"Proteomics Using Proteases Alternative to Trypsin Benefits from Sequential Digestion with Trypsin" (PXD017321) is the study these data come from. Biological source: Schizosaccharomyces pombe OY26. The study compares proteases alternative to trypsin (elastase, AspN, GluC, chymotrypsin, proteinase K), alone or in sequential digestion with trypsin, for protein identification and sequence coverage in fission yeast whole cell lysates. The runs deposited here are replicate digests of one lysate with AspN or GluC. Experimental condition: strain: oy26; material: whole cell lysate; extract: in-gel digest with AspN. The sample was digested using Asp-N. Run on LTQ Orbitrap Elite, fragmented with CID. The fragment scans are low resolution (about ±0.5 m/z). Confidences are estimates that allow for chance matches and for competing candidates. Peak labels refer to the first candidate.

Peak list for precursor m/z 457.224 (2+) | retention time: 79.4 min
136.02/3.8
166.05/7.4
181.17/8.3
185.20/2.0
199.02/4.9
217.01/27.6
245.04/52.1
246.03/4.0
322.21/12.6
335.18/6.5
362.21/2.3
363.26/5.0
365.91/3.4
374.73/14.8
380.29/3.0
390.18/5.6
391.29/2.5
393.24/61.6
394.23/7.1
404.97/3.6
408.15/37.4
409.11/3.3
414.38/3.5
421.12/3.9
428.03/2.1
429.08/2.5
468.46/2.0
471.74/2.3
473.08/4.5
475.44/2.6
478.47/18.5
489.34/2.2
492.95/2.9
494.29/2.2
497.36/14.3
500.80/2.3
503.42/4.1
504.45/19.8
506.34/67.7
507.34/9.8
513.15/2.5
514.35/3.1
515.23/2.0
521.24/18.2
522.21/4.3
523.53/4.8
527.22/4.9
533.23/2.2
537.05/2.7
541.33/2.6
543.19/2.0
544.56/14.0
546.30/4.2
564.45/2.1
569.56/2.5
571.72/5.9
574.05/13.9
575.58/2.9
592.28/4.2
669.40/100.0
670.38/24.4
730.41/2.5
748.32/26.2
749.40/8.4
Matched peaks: y1+ at 166.05 | y2+ at 322.21 | y3+ at 393.24 | y4+ at 506.34 | y5+ at 669.40 | b2+ at 245.04 | b3+ at 408.15 | b4+ at 521.24 | b5+ at 592.28 | b6+ at 748.32 | b6++ at 374.73 | y4-NH3+ at 489.34 | b3-H2O+ at 390.18 | b6-H2O+ at 730.41 | a2+ at 217.01 | Y immonium at 136.02 | y3+ M+1 at 394.23 | b3+ M+1 at 409.11 | y4+ M+1 at 507.34 | b4+ M+1 at 522.21 | y5+ M+1 at 670.38 | b6+ M+1 at 749.40
Potential peptides:
1. DEYLARF (near certain)
PTMs: none
Elemental formula: C42H60N10O13
Calculated mass: 912.4341 Da
Matched intensity: 71%
Protein match: Fatty acid synthase subunit alpha (fas2, Q10289)
Taxon: Schizosaccharomyces pombe
Precursor neutral mass: 912.433 Da